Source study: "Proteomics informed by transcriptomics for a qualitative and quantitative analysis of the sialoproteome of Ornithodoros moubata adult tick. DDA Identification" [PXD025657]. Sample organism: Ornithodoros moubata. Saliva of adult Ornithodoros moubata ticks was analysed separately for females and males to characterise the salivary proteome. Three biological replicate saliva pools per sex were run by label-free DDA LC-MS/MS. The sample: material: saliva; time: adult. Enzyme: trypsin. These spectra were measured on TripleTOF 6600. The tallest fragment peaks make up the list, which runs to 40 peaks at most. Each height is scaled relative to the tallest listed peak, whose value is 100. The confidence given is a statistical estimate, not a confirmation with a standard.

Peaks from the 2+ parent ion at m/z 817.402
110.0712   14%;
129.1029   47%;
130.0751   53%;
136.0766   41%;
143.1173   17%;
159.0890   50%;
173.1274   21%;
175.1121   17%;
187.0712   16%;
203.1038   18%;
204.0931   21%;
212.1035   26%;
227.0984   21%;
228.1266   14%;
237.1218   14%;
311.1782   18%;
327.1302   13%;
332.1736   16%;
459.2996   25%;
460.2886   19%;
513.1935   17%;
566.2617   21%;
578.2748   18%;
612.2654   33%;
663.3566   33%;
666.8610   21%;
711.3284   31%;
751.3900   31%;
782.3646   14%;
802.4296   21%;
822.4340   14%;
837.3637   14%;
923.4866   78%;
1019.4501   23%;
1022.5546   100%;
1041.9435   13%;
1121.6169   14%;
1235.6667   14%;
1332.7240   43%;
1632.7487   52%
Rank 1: DADPNVVTAAQLYEK
Certainty: 90%
Other candidates: none
Mods: none | Theoretical neutral mass: 1632.7995 Da | Cleavages seen: 8 of 14 | Source protein: Rab GDP dissociation inhibitor (A0A1Z5KUR3) | Organism: Ornithodoros moubata | Measured neutral mass: 1632.789 Da | Residues the ladder does not order: D1-A2, A10-K15
Peaks accounted for: 129.1029 (y1-H2O); 136.0766 (Y immonium); 187.0712 (b2); 212.1035 (internal PN); 327.1302 (internal DPN); 513.1935 (b5); 612.2654 (b6); 666.8610 (y12++); 711.3284 (b7); 751.3900 (y6); 822.4340 (y7); 923.4866 (y8); 1022.5546 (y9); 1121.6169 (y10); 1235.6667 (y11); 1332.7240 (y12)